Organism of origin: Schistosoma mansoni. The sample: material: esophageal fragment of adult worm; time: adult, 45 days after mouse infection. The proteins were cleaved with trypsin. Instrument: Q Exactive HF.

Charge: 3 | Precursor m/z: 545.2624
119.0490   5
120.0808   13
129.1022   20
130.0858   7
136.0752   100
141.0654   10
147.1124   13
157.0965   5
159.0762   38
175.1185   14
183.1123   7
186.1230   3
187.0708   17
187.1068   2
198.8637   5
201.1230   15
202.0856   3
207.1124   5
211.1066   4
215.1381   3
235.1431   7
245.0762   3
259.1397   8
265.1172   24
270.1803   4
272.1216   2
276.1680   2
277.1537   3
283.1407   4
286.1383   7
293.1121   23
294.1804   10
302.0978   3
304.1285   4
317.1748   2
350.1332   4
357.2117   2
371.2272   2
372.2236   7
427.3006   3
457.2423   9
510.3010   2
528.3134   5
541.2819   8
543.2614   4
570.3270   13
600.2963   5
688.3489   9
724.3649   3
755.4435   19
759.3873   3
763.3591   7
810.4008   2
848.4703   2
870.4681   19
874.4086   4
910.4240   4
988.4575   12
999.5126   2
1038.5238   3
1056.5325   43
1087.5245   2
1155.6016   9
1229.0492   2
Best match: DAYEVGEDGKLYFK, probability 0.99
Formula: C75H108N16O25
Theoretical neutral mass: 1632.7672 Da
Precursor error: -1.1 ppm
Bonds covered: 11 of 13
Species: Schistosoma mansoni
Stretches of unproven order: D1-A2, G9-K10
Fragment assignments:
119.0490   5 ?
120.0808   13 F immonium
129.1022   20 y(1)-18
130.0858   7 y(1)-17
136.0752   100 Y immonium
141.0654   10 ?
147.1124   13 y(1)
157.0965   5 internal-VG
159.0762   38 a(2)
175.1185   14 ?
183.1123   7 ?
186.1230   3 internal-GK
187.0708   17 b(2)
187.1068   2 ?
198.8637   5 ?
201.1230   15 ?
202.0856   3 ?
207.1124   5 ?
211.1066   4 ?
215.1381   3 ?
235.1431   7 ?
245.0762   3 internal-ED
259.1397   8 ?
265.1172   24 internal-YE-28
270.1803   4 ?
272.1216   2 ?
276.1680   2 y(2)-18
277.1537   3 y(2)-17
283.1407   4 ?
286.1383   7 internal-EVG
293.1121   23 internal-YE
294.1804   10 y(2)
302.0978   3 internal-GED
304.1285   4 ?
317.1748   2 ?
350.1332   4 b(3)
357.2117   2 ?
371.2272   2 ?
372.2236   7 ?
427.3006   3 ?
457.2423   9 y(3)
510.3010   2 ?
528.3134   5 ?
541.2819   8 ?
543.2614   4 ?
570.3270   13 y(4)
600.2963   5 ?
688.3489   9 ?
724.3649   3 ?
755.4435   19 y(6)
759.3873   3 ?
763.3591   7 ?
810.4008   2 ?
848.4703   2 ?
870.4681   19 y(7)
874.4086   4 ?
910.4240   4 ?
988.4575   12 ?
999.5126   2 y(8)
1038.5238   3 y(9)-18
1056.5325   43 y(9)
1087.5245   2 ?
1155.6016   9 y(10)
1229.0492   2 ?